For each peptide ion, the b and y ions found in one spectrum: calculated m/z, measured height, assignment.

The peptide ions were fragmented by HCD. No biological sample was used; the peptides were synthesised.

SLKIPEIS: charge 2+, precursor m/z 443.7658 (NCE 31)
[442.302,100] [b4] [668.398,79] [b6] [106.050,42] [y1]
[445.229,21] [y4] [329.218,20] [b3] [219.134,17] [y2]
[201.123,13] [b2] [686.408,8] [y6] [539.355,7] [b5]
[781.482,7] [b7] [270.181,6] [b5 2+] [334.703,3] [b6 2+]

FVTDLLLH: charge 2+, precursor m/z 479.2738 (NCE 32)
[156.077,100] [y1] [711.404,71] [y6] [269.161,58] [y2]
[247.144,30] [b2] [382.245,16] [y3] [495.329,16] [y4]
[610.356,12] [y5] [810.472,8] [y7]

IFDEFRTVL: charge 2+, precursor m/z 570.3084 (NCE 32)
[879.457,100] [y7] [1026.526,53] [y8] [764.430,24] [y6]
[635.388,22] [y5] [261.160,11] [b2] [132.102,5] [y1]
[909.446,5] [b7] [1008.515,4] [b8] [376.187,3] [b3]
[488.319,3] [y4] [231.170,1] [y2] [455.227,1] [b7 2+]
[808.399,1] [b6]

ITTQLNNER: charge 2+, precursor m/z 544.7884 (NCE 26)
[874.438,100] [y7] [645.331,75] [y5] [437.723,56] [y7 2+]
[532.247,54] [y4] [215.139,53] [b2] [773.390,41] [y6]
[975.485,33] [y8] [488.246,21] [y8 2+] [444.245,12] [b4]
[387.199,11] [y6 2+] [418.204,10] [y3] [175.119,8] [y1]
[304.162,5] [y2] [557.329,5] [b5] [671.372,5] [b6]

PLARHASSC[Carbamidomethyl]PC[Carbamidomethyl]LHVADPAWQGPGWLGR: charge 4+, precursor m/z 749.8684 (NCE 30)
[742.399,100] [y7] [970.965,76] [b18 2+] [886.920,68] [b16 2+]
[685.378,47] [y6] [870.458,28] [y8] [744.353,23] [b13 2+]
[343.193,18] [y6 2+] [591.615,15] [b16 3+] [793.888,15] [b14 2+]
[345.224,14] [y3] [1064.004,13] [b19 2+] [588.325,12] [y5]
[829.406,12] [b15 2+] [935.446,9] [b17 2+] [232.140,8] [y2]
[371.703,8] [y7 2+] [1056.537,8] [y9] [531.304,7] [y4]
[623.966,6] [b17 3+] [980.473,6] [b9] [175.119,5] [y1]
[771.365,5] [b21 3+] [1156.544,5] [b21 2+] [709.672,4] [b19 3+]
[1128.033,4] [b20 2+] [211.144,3] [b2] [435.733,3] [y8 2+]
[490.740,3] [b9 2+] [496.571,3] [b13 3+] [528.772,3] [y9 2+]
[647.645,3] [b18 3+] [675.824,3] [b12 2+] [1350.641,3] [b12]
[619.282,2] [b11 2+] [752.358,2] [b20 3+] [1224.627,2] [y11]
[367.209,1] [b7 2+]

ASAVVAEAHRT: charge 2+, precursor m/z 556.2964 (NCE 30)
[783.411,100] [y7] [684.342,91] [y6] [329.182,46] [b4]
[613.305,30] [y5] [484.263,21] [y4] [230.114,19] [b3]
[392.209,18] [y7 2+] [882.479,18] [y8] [477.262,15] [y9 2+]
[441.743,12] [y8 2+] [413.226,11] [y3] [428.250,11] [b5]
[159.076,8] [b2] [496.767,8] [b10 2+] [520.778,8] [y10 2+]
[276.167,7] [y2] [953.516,7] [y9] [342.675,4] [y6 2+]
[499.287,4] [b6] [120.066,3] [y1] [628.330,2] [b7]
[699.367,2] [b8] [836.426,2] [b9]

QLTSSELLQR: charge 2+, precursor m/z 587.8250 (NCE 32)
[933.500,100] [y8] [832.452,55] [y7] [745.420,52] [y6]
[658.388,32] [y5] [529.346,28] [y4] [175.119,18] [y1]
[416.262,18] [y3] [242.150,17] [b2] [303.178,14] [y2]
[1046.584,7] [y9] [343.198,5] [b3] [467.254,2] [y8 2+]

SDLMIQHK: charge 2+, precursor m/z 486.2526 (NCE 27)
[656.355,100] [y5] [385.223,93] [y6 2+] [525.314,80] [y4]
[147.113,74] [y1] [316.150,59] [b3] [769.439,48] [y6]
[203.066,40] [b2] [284.172,30] [y2] [412.230,23] [y3]
[442.737,20] [y7 2+] [447.191,15] [b4] [884.466,11] [y7]
[328.681,5] [y5 2+]

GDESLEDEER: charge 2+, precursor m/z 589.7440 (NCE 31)
[677.274,100] [y5] [877.390,72] [y7] [790.358,56] [y6]
[548.231,47] [y4] [173.056,39] [b2] [433.204,22] [y3]
[304.162,17] [y2] [175.119,12] [y1] [302.098,12] [b3]
[1006.432,11] [y8] [389.130,9] [b4] [395.682,2] [y6 2+]
[502.214,2] [b5]

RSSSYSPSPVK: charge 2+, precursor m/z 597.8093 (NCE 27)
[852.385,100] [b8] [343.234,66] [y3] [1048.506,61] [b10]
[147.113,56] [y1] [668.300,34] [b6] [475.222,21] [b9 2+]
[527.319,19] [y5] [426.696,14] [b8 2+] [581.268,12] [b5]
[1038.510,8] [y10] [524.757,7] [b10 2+] [430.266,5] [y4]
[614.351,5] [y6] [246.181,3] [y2] [951.478,3] [y9]

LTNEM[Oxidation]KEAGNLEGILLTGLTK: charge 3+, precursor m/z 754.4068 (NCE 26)
[915.587,100] [y9] [745.482,78] [y7] [1044.630,56] [y10]
[632.398,46] [y6] [609.295,40] [b11 2+] [702.327,40] [b13 2+]
[552.753,32] [b10 2+] [673.816,29] [b12 2+] [519.314,27] [y5]
[758.869,25] [b14 2+] [1024.041,24] [y19 2+] [215.139,16] [b2]
[418.266,16] [y4] [858.566,16] [y8] [147.113,14] [y1]
[1074.564,13] [y20 2+] [1104.499,13] [b10] [815.411,10] [b15 2+]
[862.398,8] [b7] [605.260,5] [b5] [922.477,5] [b17 2+]
[248.160,3] [y2] [458.225,3] [b4] [828.980,3] [y16 2+]
[933.435,3] [b8]

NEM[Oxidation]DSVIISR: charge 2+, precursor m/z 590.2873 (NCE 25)
[936.482,100] [y8] [488.319,89] [y4] [789.446,84] [y7]
[375.235,71] [y3] [262.151,64] [y2] [244.093,54] [b2]
[674.420,44] [y6] [587.388,36] [y5] [391.128,24] [b3]
[468.745,24] [y8 2+] [533.266,16] [y9 2+] [506.155,13] [b4]
[805.340,11] [b7] [692.256,9] [b6] [175.119,8] [y1]
[593.187,7] [b5] [918.424,6] [b8] [1065.525,2] [y9]

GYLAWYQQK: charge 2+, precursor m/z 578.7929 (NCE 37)
[221.092,100] [b2] [566.293,65] [y4] [823.410,48] [y6]
[334.176,46] [b3] [752.373,45] [y5] [275.171,31] [y2]
[403.230,21] [y3] [147.113,13] [y1] [936.494,10] [y7]
[405.213,5] [b4] [591.293,3] [b5] [376.690,2] [y5 2+]